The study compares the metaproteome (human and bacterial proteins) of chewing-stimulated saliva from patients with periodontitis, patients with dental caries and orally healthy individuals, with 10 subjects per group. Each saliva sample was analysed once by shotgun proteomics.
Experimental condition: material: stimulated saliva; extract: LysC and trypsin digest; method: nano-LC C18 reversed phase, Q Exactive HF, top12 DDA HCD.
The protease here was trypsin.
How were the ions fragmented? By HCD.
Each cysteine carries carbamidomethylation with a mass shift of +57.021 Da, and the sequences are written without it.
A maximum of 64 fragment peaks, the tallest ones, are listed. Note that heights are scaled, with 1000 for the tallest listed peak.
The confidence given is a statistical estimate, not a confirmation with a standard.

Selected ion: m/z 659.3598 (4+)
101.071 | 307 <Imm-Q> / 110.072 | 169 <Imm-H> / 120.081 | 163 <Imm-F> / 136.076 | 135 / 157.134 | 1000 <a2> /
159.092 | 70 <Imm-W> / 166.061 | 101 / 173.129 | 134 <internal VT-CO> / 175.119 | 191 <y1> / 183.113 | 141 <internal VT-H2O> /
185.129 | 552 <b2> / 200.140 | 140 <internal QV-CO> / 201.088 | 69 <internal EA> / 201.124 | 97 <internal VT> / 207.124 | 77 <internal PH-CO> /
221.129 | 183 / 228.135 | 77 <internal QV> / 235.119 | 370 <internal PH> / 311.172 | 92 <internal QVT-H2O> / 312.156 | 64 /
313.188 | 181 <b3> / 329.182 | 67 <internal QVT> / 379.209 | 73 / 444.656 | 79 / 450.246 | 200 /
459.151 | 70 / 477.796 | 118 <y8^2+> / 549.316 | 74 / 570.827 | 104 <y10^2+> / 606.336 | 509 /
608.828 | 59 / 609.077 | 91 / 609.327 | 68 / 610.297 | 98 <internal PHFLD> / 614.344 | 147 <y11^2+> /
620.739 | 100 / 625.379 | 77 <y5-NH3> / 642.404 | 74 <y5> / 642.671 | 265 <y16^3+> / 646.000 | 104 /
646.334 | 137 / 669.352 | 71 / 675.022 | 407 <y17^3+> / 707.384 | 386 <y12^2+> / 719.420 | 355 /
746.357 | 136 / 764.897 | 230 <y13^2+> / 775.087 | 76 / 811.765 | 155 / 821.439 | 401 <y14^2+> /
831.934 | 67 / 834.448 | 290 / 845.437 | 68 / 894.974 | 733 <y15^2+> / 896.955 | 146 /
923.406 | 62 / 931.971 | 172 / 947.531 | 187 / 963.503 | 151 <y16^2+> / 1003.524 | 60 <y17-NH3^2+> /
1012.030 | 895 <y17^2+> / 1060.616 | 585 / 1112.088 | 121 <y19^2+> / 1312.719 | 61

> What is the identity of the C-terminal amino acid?
Arginine (R).

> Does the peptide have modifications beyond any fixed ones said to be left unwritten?
Nope.

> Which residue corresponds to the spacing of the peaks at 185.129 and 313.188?
The observed gap, 128.059, agrees with the residue mass of glutamine (Q), 128.059.

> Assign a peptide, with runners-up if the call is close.
ALQVTVPHFLDWSGEALQPTRIR (confident)